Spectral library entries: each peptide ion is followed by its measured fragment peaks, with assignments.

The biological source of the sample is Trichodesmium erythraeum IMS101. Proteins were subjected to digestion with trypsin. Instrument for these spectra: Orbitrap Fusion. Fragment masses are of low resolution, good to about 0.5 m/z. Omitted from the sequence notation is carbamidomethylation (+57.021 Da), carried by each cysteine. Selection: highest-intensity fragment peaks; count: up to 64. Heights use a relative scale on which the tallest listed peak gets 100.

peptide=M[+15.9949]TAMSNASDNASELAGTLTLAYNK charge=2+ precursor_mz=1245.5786
128.9, 21%
129.3, 20%
249.1, 100% b2
261.1, 53% y2
320.1, 61% b3
325.1, 28%
328.1, 28%
373.1, 21%
381.2, 22%
384.2, 22%
395.0, 23%
399.2, 23%
423.2, 26% a4
424.2, 83% y3
425.2, 28% y3 13C
432.1, 21%
453.2, 20%
469.2, 38%
479.2, 27%
483.1, 22%
495.2, 78% y4
497.4, 27%
508.3, 22%
520.2, 34% b5-H2O
521.3, 23%
525.2, 30%
539.2, 50%
559.4, 21%
573.3, 33%
585.3, 28%
587.2, 20%
596.6, 22%
599.2, 31%
608.3, 73% y5
642.2, 43%
669.2, 20%
675.3, 27%
698.3, 26%
705.3, 21% b7-H2O
709.3, 61% y6
721.1, 20%
723.3, 20% b7
772.4, 23%
773.4, 42%
783.1, 25%
791.3, 29%
808.3, 20%
827.3, 27%
835.7, 19%
836.3, 20%
965.9, 21%
980.4, 44% y9
981.5, 49%
1012.0, 23%
1018.4, 20%
1051.5, 31% y10
1052.5, 46%
1106.6, 22%
1161.6, 38%
1164.7, 33% y11
1289.5, 20%
1297.9, 25%
1367.3, 37%
1380.6, 28% y13
Est. probability: 0.98